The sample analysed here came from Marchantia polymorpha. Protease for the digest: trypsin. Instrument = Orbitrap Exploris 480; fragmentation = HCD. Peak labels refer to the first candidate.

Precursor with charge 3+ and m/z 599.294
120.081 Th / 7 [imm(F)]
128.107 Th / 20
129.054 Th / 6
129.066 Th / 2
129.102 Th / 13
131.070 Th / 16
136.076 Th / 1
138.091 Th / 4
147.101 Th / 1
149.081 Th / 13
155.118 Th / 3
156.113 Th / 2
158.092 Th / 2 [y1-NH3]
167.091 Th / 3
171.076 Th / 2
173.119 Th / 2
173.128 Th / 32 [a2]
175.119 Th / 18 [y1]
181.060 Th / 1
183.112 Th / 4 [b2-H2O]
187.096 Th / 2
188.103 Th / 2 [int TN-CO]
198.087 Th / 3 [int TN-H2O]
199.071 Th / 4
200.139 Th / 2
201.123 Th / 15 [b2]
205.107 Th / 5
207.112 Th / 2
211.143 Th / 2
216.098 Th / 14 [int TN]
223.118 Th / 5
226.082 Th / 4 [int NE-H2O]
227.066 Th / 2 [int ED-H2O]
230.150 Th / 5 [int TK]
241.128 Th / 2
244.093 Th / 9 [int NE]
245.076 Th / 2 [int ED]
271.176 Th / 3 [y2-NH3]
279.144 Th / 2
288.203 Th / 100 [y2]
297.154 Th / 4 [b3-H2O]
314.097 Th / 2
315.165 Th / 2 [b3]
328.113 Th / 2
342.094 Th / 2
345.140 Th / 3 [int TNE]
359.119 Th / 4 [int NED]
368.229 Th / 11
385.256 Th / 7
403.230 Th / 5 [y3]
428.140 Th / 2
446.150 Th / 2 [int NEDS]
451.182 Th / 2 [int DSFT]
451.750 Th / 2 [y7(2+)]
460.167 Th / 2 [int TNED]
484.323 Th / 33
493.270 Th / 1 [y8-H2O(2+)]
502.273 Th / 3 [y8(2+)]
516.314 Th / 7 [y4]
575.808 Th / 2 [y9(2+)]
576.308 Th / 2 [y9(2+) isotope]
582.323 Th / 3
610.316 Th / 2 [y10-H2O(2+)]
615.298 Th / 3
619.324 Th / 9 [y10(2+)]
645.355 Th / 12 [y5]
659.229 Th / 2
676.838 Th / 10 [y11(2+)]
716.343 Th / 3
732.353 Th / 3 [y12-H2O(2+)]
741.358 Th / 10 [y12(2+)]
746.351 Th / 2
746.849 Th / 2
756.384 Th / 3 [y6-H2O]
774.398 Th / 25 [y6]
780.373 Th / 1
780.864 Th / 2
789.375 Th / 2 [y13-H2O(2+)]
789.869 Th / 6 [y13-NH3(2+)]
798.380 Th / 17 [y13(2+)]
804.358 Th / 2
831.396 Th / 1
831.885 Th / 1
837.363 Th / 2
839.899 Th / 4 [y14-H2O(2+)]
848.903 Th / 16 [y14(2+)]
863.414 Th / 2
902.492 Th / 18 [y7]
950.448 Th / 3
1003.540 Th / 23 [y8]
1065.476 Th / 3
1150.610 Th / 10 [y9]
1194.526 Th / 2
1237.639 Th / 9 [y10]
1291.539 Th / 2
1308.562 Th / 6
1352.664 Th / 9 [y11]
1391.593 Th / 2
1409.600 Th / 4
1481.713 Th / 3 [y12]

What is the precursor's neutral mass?
1794.860 Da = 3 × (m/z − 1.00728).

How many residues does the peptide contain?
The peptide is 15 residues long.

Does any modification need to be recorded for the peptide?
No modification to report.

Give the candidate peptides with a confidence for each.
VTNEDSFTKEELDIR
Est. probability: 99%
Could also be: none